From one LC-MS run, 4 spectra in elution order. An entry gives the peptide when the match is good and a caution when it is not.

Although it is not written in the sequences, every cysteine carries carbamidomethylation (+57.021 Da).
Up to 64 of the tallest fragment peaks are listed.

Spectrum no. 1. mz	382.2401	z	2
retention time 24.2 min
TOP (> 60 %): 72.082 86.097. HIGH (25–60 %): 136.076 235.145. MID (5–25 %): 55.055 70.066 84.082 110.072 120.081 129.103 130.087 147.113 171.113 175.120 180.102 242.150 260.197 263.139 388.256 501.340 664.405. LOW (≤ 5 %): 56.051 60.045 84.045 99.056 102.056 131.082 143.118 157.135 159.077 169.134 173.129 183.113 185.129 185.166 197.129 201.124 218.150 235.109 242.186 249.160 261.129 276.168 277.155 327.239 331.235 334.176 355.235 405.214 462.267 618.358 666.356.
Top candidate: VYLGALK, probability 95%
Annotated peaks: y1 147.113 | y2 260.197 | y3 331.235 | y4 388.256 | y5 501.340 | y6 664.405 | b2 263.139 | y1-18 129.103 | y1-17 130.087 | y2-18 242.186 | a2 235.145 | LG-28 internal 143.118 | AL-28 internal 157.135 | LG internal 171.113 | AL internal 185.129 | LGA internal 242.150 | YL-28 internal 249.160 | YL internal 277.155 | YLG internal 334.176 | LGAL internal 355.235 | YLGA internal 405.214 | imm. V 72.082 | imm. K-17 84.082 | imm. L/I 86.097 | imm. Y 136.076

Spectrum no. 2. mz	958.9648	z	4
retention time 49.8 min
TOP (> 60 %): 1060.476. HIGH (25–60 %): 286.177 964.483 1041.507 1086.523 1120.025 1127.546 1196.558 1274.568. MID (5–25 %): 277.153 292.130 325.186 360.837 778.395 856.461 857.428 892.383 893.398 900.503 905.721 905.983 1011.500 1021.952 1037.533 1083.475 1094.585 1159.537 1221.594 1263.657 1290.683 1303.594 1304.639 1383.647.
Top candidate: no peptide assigned

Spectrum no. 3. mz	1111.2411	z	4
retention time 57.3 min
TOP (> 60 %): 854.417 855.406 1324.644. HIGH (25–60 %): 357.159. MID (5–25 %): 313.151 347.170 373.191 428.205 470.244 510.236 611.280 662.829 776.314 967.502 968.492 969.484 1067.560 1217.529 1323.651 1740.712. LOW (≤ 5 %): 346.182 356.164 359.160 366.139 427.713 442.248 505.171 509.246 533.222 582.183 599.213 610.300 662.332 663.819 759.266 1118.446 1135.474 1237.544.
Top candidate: unidentified

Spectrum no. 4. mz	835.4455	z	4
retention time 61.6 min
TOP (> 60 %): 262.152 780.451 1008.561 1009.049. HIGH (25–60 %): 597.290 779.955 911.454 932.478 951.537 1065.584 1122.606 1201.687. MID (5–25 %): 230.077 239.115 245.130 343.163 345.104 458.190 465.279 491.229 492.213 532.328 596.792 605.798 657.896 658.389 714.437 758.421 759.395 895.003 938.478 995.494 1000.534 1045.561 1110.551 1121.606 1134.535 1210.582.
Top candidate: unassigned

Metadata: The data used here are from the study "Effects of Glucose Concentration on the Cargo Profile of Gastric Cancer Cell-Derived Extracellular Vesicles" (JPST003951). Sample organism: Mus musculus. Sample details: strain: GAN-KP gastric cancer cells; material: extracellular vesicles from conditioned medium. Digestion enzyme: trypsin. These spectra were measured on Q Exactive.